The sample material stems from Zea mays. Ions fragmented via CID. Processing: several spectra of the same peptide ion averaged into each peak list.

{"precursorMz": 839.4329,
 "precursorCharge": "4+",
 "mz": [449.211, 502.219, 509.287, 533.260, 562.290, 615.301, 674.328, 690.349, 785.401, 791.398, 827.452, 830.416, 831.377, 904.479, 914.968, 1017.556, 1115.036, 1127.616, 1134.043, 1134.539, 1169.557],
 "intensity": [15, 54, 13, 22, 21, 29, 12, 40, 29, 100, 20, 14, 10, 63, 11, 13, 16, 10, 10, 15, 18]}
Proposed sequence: VVGVADSSSLLVAEDVHSTGLDDALLTQLC(+57.02)AAK
Probability: 90%
PTMs: carbamidomethylation on C30
Theoretical neutral mass: 3353.7025 Da
Intensity explained: 59%
Assigned peaks:
449.211 y4
509.287 y9(2+)
562.290 y5
690.349 y6
791.398 y7
904.479 y8
1017.556 y9
1127.616 b12
1134.043 b23(2+)
1134.539 b23(2+) isotope
1169.557 b24(2+)